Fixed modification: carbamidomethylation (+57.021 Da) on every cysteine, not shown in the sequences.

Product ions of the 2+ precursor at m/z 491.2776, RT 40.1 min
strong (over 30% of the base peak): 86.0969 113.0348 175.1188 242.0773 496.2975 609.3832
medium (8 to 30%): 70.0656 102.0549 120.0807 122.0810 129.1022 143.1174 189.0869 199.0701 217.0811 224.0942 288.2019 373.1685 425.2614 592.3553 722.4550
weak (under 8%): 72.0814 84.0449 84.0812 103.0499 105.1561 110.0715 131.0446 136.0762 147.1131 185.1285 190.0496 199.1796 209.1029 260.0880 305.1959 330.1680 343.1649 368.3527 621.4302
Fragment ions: 175.1188 [y1 +R], 288.2019 [y2 +L], 425.2614 [y3 +H], 496.2975 [y4 +A], 609.3832 [y5 +L], 305.1959 [y5(2+)], 722.4550 [y6 +L], 131.0446 [b1 +(carb)-S], 260.0880 [b2 +E], 373.1685 [b3 +L], 592.3553 [y5-17], 242.0773 [b2-18], 103.0499 [a1], 185.1285 [int LA], 209.1029 [int AH], 84.0449 [E-18 immonium], 86.0969 [L/I immonium], 102.0549 [E immonium], 110.0715 [H immonium]
Putative peptide: (carb)-SELLAHLR (prob. 0.90)
Chemical formula: C42H72N14O13; Calculated mass: 980.5403 Da; Precursor mass error: +0.3 ppm; Backbone bonds with an ion: 7 of 7; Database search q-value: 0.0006; Protein: Collagen alpha-3(VI) chain (Col6a3, E9PWQ3); Position in protein: 699-706; Taxon: Mus musculus; Stretches of unproven order: none

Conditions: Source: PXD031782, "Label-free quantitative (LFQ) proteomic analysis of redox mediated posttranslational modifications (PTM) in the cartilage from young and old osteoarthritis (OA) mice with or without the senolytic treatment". Derived from Mus musculus. Sample conditions: strain: C57BL/6; material: knee joint cartilage; health: osteoarthritis (anterior cruciate ligament transection). Digestion: trypsin. The instrument used was Q Exactive HF.